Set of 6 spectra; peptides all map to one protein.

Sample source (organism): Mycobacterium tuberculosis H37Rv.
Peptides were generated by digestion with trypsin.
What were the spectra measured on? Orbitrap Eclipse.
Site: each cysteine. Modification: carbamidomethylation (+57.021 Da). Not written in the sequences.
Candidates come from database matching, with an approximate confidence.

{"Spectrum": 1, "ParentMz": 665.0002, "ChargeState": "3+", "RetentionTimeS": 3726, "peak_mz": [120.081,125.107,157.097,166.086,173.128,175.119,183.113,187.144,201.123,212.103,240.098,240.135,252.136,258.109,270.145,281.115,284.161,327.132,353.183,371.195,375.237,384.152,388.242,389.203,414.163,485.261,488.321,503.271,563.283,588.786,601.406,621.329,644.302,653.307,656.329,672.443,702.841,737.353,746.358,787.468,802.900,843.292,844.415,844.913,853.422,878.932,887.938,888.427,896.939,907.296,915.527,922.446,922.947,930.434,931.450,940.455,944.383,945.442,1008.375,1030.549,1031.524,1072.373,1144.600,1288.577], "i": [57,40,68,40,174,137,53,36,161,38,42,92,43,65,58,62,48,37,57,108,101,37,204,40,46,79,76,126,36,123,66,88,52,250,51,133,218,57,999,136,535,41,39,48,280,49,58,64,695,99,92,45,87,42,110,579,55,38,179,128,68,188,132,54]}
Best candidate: LSSTLSVEQTSELDDGRR
Confidence: 99%
Peak annotations: 173.128 a2 | 175.119 y1 | 183.113 b2-18 | 201.123 b2 | 240.098 EQ-18 internal | 252.136 y4^2+ | 258.109 EQ internal | 270.145 b3-18 | 371.195 b4-18 | 388.242 y3 | 389.203 b4 | 485.261 y4-18 | 503.271 y4 | 588.786 y10^2+ | 644.302 y11-18^2+ | 653.307 y11^2+ | 702.841 y12^2+ | 737.353 y13-18^2+ | 746.358 y13^2+ | 802.900 y14^2+ | 844.415 y15-18^2+ | 844.913 y15-17^2+ | 853.422 y15^2+ | 887.938 y16-18^2+ | 888.427 y16-17^2+ | 896.939 y16^2+ | 930.434 y8-17 | 931.450 y17-18^2+ | 940.455 y17^2+ | 1288.577 y11-17

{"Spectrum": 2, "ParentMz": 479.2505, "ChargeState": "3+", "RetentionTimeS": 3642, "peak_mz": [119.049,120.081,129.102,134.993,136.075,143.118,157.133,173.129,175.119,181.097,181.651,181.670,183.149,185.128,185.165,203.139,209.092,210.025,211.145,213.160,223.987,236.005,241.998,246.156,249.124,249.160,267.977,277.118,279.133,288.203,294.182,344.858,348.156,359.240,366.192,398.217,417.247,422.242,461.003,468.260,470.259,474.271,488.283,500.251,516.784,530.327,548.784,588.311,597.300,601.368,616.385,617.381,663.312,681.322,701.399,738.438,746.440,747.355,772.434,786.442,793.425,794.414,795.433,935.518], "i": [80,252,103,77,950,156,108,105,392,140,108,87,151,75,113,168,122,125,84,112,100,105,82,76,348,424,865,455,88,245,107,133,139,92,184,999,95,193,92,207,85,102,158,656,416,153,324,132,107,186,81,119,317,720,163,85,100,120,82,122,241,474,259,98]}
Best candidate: EPIPGM(ox)GHAIELR
Confidence: 99%
Peak annotations: 175.119 y1 | 209.092 b2-18 | 288.203 y2 | 366.192 y10^3+ | 417.247 y3 | 468.260 y9-64^2+ | 500.251 y9^2+ | 516.784 y10-64^2+ | 530.327 y4 | 548.784 y10^2+ | 601.368 y5 | 738.438 y6 | 795.433 y7

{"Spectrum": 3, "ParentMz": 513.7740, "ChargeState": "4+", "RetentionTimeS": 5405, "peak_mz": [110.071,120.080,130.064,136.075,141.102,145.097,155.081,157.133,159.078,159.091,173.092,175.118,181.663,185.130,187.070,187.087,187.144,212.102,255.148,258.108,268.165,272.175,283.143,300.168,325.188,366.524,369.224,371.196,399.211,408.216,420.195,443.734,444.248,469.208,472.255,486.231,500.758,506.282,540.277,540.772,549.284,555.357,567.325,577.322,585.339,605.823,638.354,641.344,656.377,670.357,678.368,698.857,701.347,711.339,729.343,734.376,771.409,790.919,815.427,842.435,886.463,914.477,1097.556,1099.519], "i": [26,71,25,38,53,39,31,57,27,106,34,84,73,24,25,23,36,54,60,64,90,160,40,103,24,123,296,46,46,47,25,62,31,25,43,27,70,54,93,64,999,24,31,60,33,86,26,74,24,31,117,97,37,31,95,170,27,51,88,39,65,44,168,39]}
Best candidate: ATLWLADALPNAHTAHPPR
Confidence: 99%
Peak annotations: 110.071 immonium H | 145.097 a2 | 155.081 b2-18 | 157.133 LA-28 internal | 159.078 AD-28 internal | 159.091 immonium W | 173.092 b2 | 175.118 y1 | 185.130 LA internal | 187.070 AD internal | 212.102 PN internal | 255.148 y2-17 | 258.108 ADA internal | 268.165 b3-18 | 272.175 y2 | 300.168 LW internal | 325.188 LPN internal | 366.524 y10^3+ | 369.224 y3 | 399.211 y7-18^2+ | 408.216 y7^2+ | 443.734 y8^2+ | 472.255 b4 | 486.231 WLAD internal | 500.758 y9^2+ | 506.282 y4 | 540.277 y10-18^2+ | 540.772 y10-17^2+ | 549.284 y10^2+ | 567.325 b5-18 | 577.322 y5 | 585.339 b5 | 605.823 y11^2+ | 641.344 y12^2+ | 656.377 b6 | 678.368 y6 | 698.857 y13^2+ | 734.376 y14^2+ | 771.409 b7 | 790.919 y15^2+ | 815.427 y7 | 842.435 b8 | 886.463 y8 | 1097.556 y10

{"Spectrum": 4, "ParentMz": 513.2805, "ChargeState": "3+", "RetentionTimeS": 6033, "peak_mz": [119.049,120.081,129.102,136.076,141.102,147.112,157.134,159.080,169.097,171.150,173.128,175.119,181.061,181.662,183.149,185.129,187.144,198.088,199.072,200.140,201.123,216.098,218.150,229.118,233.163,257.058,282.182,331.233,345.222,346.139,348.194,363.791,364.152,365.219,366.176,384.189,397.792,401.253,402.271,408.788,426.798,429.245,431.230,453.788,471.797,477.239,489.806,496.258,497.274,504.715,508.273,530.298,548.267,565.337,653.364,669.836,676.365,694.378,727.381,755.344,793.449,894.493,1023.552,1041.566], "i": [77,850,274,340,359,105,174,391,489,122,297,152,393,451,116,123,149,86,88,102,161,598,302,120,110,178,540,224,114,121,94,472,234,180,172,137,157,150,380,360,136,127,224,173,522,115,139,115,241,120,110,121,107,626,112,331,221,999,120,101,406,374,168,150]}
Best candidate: SQPALFTVEYALAK
Confidence: 99%
Peak annotations: 120.081 immonium F | 129.102 y1-18 | 136.076 immonium Y | 141.102 PA-28 internal | 147.112 y1 | 157.134 AL-28 internal | 169.097 PA internal | 185.129 AL internal | 198.088 b2-18 | 199.072 b2-17 | 200.140 y2-18 | 201.123 y2-17 | 216.098 b2 | 218.150 y2 | 229.118 VE internal | 282.182 PAL internal | 331.233 y3 | 346.139 EYA-18 internal | 348.194 FTV internal | 364.152 EYA internal | 366.176 b4-18 | 384.189 b4 | 402.271 y4 | 497.274 b5 | 530.298 PALFT internal | 565.337 y5 | 653.364 y12-17^2+ | 676.365 y6-18 | 694.378 y6 | 727.381 b7-18 | 793.449 y7 | 894.493 y8 | 1023.552 y9-18 | 1041.566 y9

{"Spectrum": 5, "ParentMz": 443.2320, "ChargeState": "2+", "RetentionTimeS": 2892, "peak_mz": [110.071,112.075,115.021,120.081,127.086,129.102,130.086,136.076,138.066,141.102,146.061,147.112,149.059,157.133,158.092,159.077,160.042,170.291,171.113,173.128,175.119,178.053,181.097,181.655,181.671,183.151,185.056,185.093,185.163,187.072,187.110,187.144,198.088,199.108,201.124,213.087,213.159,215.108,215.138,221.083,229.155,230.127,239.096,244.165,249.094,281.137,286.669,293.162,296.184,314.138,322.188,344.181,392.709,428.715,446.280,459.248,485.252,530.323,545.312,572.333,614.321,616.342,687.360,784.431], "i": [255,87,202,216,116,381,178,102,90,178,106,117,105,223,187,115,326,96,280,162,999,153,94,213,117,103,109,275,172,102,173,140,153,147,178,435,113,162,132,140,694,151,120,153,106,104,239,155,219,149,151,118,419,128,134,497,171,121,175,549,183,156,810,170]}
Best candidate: TPDIHFR
Confidence: 99%
Peak annotations: 110.071 immonium H | 120.081 immonium F | 158.092 y1-17 | 171.113 a2 | 175.119 y1 | 181.097 b2-18 | 199.108 b2 | 286.669 y4^2+ | 314.138 b3 | 322.188 y2 | 344.181 y5^2+ | 392.709 y6^2+ | 459.248 y3 | 572.333 y4 | 687.360 y5

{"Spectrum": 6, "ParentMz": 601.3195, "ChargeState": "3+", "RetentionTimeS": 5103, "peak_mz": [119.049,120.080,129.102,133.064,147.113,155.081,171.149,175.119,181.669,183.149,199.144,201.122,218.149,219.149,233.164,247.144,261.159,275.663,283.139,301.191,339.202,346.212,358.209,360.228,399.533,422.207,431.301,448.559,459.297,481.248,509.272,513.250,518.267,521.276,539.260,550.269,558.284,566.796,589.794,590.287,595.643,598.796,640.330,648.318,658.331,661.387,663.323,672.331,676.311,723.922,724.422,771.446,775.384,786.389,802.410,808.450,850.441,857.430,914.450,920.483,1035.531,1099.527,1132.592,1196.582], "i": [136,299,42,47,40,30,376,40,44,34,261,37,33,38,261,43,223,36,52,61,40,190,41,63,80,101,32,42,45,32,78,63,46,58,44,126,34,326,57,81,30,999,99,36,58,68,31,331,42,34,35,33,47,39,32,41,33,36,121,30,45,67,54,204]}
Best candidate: VVFLFPGQGAQHVGM(ox)AK
Confidence: 99%
Peak annotations: 120.080 immonium F | 129.102 y1-18 | 147.113 y1 | 155.081 PG internal | 171.149 a2 | 199.144 b2 | 201.122 y2-17 | 218.149 y2 | 219.149 VF-28 internal | 233.164 FL-28 internal | 247.144 VF internal | 261.159 FL internal | 283.139 PGQ internal | 346.212 b3 | 358.209 y4-64 | 360.228 VFL internal | 422.207 y4 | 431.301 a4 | 459.297 b4 | 513.250 y10-17^2+ | 518.267 y11-64^2+ | 521.276 y5 | 539.260 PGQGAQ internal | 550.269 y11^2+ | 566.796 y12-64^2+ | 590.287 y12-17^2+ | 595.643 precursor-17^3+ | 598.796 y12^2+ | 640.330 y13-64^2+ | 658.331 y6 | 672.331 y13^2+ | 786.389 y7 | 802.410 y15^2+ | 857.430 y8 | 914.450 y9 | 1035.531 y11-64 | 1099.527 y11 | 1132.592 y12-64 | 1196.582 y12

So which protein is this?
Phenolphthiocerol/phthiocerol polyketide synthase subunit E (ppsE, P9WQE1).

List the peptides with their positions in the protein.
VVFLFPGQGAQHVGMAK (550-566), SQPALFTVEYALAK (612-625), ATLWLADALPNAHTAHPPR (1220-1238), LSSTLSVEQTSELDDGRR (1245-1262), TPDIHFR (1370-1376), EPIPGMGHAIELR (1403-1415).

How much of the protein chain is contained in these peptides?
88 of 1488 residues, which is 6%.